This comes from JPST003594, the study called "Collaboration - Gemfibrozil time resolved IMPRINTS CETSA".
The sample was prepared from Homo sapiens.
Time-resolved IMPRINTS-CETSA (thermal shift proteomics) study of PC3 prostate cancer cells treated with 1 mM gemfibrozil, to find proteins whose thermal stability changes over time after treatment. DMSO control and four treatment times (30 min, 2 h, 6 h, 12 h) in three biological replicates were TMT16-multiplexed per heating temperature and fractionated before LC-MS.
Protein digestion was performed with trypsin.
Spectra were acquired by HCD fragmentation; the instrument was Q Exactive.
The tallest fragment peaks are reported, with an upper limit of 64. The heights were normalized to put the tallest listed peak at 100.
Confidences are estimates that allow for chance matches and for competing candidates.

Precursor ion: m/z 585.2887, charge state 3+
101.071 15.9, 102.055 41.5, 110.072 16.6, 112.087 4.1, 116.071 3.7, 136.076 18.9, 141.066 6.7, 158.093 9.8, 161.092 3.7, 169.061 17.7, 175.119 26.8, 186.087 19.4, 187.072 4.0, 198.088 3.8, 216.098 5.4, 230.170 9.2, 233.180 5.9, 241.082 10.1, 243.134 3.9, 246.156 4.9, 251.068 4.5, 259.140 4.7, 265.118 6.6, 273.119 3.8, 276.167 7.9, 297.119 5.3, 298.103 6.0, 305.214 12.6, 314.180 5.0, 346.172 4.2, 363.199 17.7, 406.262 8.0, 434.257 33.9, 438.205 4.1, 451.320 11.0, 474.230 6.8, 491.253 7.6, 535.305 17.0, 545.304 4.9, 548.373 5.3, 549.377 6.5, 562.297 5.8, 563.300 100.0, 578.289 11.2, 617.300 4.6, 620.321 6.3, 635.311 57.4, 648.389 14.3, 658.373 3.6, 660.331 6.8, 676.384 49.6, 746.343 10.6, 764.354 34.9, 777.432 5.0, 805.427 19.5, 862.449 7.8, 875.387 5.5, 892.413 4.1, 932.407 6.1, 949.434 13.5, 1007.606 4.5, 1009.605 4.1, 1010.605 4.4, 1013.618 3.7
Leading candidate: (+304.21)-EELEGQEGSQSTR
Conf.: 0.99
Modifications: a TMTpro tag on the N-terminus
Formula: C64[13C]7H117N19[15N]2O30
Calculated monoisotopic mass: 1752.8451 Da
Backbone bonds with an ion: 12 of 12
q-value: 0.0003
Species: Homo sapiens
Observed mass: 1752.844 Da
Residues whose order the peaks leave open: none
Assigned peaks: 175.12 is y1, 276.17 is y2, 363.20 is y3, 491.25 is y4, 578.29 is y5, 635.31 is y6, 764.35 is y7, 892.41 is y8, 949.43 is y9, 434.26 is b1, 563.30 is b2, 676.38 is b3, 805.43 is b4, 862.45 is b5, 158.09 is y1-NH3, 259.14 is y2-NH3, 346.17 is y3-NH3, 474.23 is y4-NH3, 617.30 is y6-H2O, 746.34 is y7-H2O, 875.39 is y8-NH3, 932.41 is y9-NH3, 658.37 is b3-H2O, 406.26 is a1, 535.31 is a2, 648.39 is a3, 777.43 is a4, 169.06 is EG-H2O internal, 186.09 is GQ internal, 187.07 is EG internal, 198.09 is SQ-H2O internal, 216.10 is SQ internal, 243.13 is EL internal, 273.12 is GSQ internal, 101.07 is imm. Q, 102.06 is imm. E, 112.09 is imm. R-NH3, 305.21 is cleaved tag